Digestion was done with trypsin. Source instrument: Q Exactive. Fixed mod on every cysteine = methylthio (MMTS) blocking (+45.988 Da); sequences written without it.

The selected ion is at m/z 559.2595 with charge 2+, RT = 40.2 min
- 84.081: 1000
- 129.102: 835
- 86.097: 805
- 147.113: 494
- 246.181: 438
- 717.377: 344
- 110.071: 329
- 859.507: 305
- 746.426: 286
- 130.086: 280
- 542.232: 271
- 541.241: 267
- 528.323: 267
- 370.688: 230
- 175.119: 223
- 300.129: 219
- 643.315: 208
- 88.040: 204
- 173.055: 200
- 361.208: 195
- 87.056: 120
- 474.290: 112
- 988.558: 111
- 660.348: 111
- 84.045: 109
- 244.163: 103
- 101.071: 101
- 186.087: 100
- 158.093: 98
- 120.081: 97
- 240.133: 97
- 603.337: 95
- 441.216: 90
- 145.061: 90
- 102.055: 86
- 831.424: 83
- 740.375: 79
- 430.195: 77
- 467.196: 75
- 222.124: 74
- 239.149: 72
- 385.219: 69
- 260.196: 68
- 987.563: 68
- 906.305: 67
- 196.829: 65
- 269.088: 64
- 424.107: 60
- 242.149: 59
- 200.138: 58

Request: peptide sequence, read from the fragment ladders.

Precursor at m/z 559.2595 and 2+, hence neutral mass 1116.504 Da.

We read the y series from the C-terminus, starting from water plus a proton (19.018):
y1 147.113: +128.095 = K
y2 246.181: +99.068 = V
y3 361.208: +115.027 = D
y4 474.290: +113.082 = L/I
y5 603.337: +129.047 = E
y6 660.348: +57.011 = G
y7 717.377: +57.029 = G
y8 831.424: +114.047 = N
Final y -> MH+: 286.09 = unidentified residues

What the steps support is {286.09}NGGELDVK; they leave the rest open. Read L as L or I.

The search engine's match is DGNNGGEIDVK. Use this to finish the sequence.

DGN accounts for the 286.09 gap (calc. 286.091).
Peptide mass: 1116.505 Da (calculated).

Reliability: 0.99
Fragment annotation: y1 at 147.113; y2 at 246.181; y3 at 361.208; y4 at 474.290; y5 at 603.337; y6 at 660.348; y7 at 717.377; y8 at 831.424; b2 at 173.055; y1-H2O at 129.102; y1-NH3 at 130.086; b3-H2O at 269.088; a1 at 88.040; a2 at 145.061; immonium E-H2O at 84.045; immonium K-NH3 at 84.081; immonium L/I at 86.097; immonium N at 87.056; immonium E at 102.055